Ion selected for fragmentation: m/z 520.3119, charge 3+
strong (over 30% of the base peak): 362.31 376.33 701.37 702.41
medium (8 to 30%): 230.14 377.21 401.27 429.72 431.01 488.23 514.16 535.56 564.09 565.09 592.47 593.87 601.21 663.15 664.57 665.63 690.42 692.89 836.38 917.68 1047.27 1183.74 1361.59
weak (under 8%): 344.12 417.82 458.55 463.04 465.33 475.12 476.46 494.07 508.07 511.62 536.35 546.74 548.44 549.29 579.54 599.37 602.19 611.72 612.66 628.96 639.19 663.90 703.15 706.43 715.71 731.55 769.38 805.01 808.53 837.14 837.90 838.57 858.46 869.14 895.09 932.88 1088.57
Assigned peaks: 376.33 -> y1+, 701.37 -> y4+, 565.09 -> y7++, 344.12 -> b1+, 858.46 -> b5+, 429.72 -> b5++, 1183.74 -> b8+, 592.47 -> b8++, 417.82 -> y5-H2O++, 690.42 -> b4-NH3+, 702.41 -> y4+ M+1
Candidate: [+229.1629]-NSYLEVLLK[+229.1629] and a sodium ion in place of a proton (+21.982 Da), position not fixed by the fragments [probable]
Source protein: Protein disulfide-isomerase A6 (PDIA6, Q15084)
Organism: Homo sapiens
Measured neutral mass: 1557.914 Da

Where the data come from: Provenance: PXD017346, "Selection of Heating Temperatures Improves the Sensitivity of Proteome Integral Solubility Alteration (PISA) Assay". Species sampled: Homo sapiens. Conditions of this sample: material: cell line lysate. Peptides were generated by digestion with trypsin. Recorded with CID fragmentation (instrument: Orbitrap Fusion). Fragments were measured at unit resolution, so match them within 0.5 m/z.